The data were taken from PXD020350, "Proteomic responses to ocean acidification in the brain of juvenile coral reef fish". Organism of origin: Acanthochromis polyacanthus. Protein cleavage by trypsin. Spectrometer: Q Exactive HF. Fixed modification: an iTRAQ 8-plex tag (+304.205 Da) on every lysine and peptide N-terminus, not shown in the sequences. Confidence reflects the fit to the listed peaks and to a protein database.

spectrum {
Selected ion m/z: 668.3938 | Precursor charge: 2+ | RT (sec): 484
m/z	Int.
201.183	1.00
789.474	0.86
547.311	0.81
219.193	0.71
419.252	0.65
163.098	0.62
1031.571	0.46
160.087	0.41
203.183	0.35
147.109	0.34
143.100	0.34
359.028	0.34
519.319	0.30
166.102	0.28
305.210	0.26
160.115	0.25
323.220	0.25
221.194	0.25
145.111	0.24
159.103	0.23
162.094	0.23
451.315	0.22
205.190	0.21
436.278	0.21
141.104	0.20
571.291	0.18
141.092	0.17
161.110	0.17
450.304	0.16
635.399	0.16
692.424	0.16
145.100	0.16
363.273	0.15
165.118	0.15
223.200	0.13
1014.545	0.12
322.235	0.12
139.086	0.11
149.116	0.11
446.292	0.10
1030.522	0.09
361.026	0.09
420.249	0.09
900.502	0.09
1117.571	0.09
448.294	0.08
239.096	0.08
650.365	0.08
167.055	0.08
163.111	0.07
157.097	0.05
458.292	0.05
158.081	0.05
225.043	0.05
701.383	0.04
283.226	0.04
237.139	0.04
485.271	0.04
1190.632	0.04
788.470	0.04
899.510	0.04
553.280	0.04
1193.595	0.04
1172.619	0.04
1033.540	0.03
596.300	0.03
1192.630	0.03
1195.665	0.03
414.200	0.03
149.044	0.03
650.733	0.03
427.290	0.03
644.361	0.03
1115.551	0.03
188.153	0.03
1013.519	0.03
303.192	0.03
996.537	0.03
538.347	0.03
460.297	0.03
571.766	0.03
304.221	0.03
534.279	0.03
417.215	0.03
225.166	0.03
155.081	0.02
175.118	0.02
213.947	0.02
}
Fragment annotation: y1 +K = 451.315, y2 +S = 538.347, y3 +P = 635.399, y4 +G = 692.424, y5 +P = 789.474, b1 +N = 419.252, b2 +Q = 547.311, b3 +P = 644.361, b4 +G = 701.383, y6-NH3 = 900.502, a2 = 519.319, cleaved tag = 305.210
Top hit: NQPGPSK
Conf.: 99%
Alternative assignments: n/a
Formula: C44[13C]14H98N16[15N]2O17
Monoisotopic mass: 1334.7768 Da
Intensity explained: 25%
Bond coverage: 6 of 6
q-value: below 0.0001
Source protein: Matrin-3-like (A0A3Q1H114)
Protein positions: 336-342
Residues the ladder does not order: none